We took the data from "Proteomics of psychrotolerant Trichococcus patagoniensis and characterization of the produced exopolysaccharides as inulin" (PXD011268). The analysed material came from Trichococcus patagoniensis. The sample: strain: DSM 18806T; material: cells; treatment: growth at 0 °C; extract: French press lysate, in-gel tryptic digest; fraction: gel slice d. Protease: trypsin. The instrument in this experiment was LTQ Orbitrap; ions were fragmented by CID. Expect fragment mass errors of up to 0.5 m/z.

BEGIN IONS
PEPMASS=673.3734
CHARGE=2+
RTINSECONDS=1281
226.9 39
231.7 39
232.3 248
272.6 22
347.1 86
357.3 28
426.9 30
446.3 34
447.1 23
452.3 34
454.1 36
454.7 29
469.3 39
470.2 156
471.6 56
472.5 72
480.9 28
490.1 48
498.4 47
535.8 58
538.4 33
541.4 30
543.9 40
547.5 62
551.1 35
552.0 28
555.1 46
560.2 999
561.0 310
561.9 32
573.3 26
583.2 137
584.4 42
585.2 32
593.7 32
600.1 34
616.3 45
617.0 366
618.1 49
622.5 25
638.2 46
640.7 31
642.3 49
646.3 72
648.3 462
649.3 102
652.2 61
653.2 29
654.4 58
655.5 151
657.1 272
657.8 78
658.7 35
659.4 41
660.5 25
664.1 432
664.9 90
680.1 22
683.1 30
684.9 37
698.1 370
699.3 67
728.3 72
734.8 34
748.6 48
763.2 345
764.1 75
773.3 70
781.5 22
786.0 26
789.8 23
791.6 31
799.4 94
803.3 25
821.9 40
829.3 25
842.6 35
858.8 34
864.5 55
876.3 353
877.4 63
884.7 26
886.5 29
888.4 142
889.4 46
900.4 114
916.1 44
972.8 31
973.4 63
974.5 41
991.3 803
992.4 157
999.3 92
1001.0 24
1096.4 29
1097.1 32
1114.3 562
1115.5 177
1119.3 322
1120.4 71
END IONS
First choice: ILKDLDTTVDGR (prob. 0.99)
Calculated mass: 1344.7249 Da
Precursor error: +5.5 ppm
Intensity explained: 66%
Source protein: Hypoxanthine phosphoribosyltransferase (C8U37_10339, A0A2T5IP94)
Stretches of unproven order: G11-R12
Annotated peaks:
- y10 2+, 560.2
- y9, 991.3
- b10, 1114.3
- y6, 648.3
- precursor-H2O 2+, 664.1
- b6, 698.1
- y11 2+, 617.0
- y8, 876.3
- y7, 763.2
- y10, 1119.3
- y2, 232.3
- b10 iso1, 1115.5
- y9 iso1, 992.4
- b4, 470.2
- b5, 583.2
- b8, 900.4
- y6 iso1, 649.3
- b7, 799.4
- b9, 999.3
- y3, 347.1
- y7 iso1, 764.1
- y10 iso1, 1120.4
- b6 iso1, 699.3
- y8 iso1, 877.4
- y9-H2O, 973.4
- b5 iso1, 584.4
- y9-H2O iso1, 974.5
- b4-H2O, 452.3
- b10-H2O, 1096.4